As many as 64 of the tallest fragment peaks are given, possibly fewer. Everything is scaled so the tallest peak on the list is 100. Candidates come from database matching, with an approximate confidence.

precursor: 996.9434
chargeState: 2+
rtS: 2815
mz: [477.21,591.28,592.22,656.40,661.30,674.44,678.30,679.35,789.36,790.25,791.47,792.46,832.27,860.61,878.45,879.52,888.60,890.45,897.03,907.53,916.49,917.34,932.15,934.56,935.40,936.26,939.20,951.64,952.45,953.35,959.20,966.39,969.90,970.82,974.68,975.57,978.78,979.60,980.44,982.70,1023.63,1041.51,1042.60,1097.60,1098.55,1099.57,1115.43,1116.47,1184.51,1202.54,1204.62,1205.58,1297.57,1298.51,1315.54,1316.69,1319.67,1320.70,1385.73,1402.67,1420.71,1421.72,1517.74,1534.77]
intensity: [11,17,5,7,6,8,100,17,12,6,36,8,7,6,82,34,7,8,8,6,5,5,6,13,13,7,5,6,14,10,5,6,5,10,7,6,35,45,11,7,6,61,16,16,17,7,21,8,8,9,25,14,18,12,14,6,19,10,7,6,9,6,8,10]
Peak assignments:
477.21 → y4
591.28 → y5 +N
678.30 → y6 +S
791.47 → y7 +L
878.45 → y8 +S
1041.51 → y9 +Y
1204.62 → y10 +Y
1319.67 → y11 +D
1420.71 → y12 +T
1534.77 → y13 +N
897.03 → y15²⁺ +EE
674.44 → b6
789.36 → b7 +D
952.45 → b8 +Y
1115.43 → b9 +Y
1202.54 → b10 +S
1315.54 → b11 +L
661.30 → y6-NH3
1023.63 → y9-H2O
1517.74 → y13-NH3
656.40 → b6-H2O
1184.51 → b10-H2O
1297.57 → b11-H2O
1385.73 → b12-NH3
592.22 → y5 isotope
679.35 → y6 isotope
790.25 → b7 isotope
792.46 → y7 isotope
879.52 → y8 isotope
953.35 → b8 isotope
1042.60 → y9 isotope
1116.47 → b9 isotope
1205.58 → y10 isotope
1316.69 → b11 isotope
1320.70 → y11 isotope
1421.72 → y12 isotope
Call: SLEENTDYYSLSNTNSR [very strong, 99%]
Chemical formula: C82H125N23O35 | Precursor error: +0.7 ppm | Cleavages seen: 11 of 16 | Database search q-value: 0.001 | Measured neutral mass: 1991.872 Da | Order not shown by the fragments: S1-L2, T14-R17

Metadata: The proteins were cleaved with trypsin. Fragmentation by CID; spectra measured on LTQ Orbitrap Velos. MS2 resolution: low (0.5 m/z tolerance).